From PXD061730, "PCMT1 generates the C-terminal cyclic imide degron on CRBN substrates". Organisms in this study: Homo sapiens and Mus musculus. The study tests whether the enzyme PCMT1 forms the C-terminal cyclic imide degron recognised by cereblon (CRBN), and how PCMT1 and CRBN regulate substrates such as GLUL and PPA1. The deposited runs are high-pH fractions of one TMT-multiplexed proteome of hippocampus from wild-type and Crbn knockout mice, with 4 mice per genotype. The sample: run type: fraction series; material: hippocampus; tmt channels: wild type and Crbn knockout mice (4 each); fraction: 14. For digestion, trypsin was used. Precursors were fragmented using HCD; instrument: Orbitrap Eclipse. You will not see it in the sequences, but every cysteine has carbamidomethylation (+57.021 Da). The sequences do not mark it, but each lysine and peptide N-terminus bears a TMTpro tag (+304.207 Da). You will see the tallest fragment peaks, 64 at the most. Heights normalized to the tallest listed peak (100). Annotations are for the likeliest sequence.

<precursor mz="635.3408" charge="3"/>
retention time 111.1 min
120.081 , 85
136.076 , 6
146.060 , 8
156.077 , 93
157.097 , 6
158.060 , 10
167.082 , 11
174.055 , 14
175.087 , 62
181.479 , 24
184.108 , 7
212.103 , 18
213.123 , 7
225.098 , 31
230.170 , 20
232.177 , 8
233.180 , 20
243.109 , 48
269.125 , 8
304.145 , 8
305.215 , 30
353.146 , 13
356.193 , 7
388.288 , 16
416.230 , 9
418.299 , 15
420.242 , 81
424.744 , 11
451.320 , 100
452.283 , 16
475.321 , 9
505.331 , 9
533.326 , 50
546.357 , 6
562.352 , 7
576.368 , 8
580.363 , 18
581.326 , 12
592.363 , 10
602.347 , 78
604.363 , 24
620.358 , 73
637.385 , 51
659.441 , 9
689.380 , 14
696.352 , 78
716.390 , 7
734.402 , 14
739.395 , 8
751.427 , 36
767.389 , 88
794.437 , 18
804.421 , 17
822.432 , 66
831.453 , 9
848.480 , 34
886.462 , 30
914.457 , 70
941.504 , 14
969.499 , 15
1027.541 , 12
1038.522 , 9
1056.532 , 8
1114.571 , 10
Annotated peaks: 120.081 is imm(F); 184.108 is int(PN-CO); 212.103 is int(PN); 269.125 is int(PNG); 305.215 is intact tag; 416.230 is y_5-NH3^2; 420.242 is b_1; 424.744 is y_5^2; 451.320 is y_1; 505.331 is a_2; 533.326 is b_2; 562.352 is y_2-H2O; 580.363 is y_2; 592.363 is a_3; 602.347 is b_3-H2O; 620.358 is b_3; 637.385 is y_3; 734.402 is y_4-NH3; 751.427 is y_4; 794.437 is a_4; 804.421 is b_4-H2O; 822.432 is b_4; 831.453 is y_5-NH3; 848.480 is y_5; 941.504 is a_5; 969.499 is b_5; 1038.522 is b_6-H2O; 1056.532 is b_6
Best candidate: DISW[Oxidation]FSPNGEK (confidence 75%)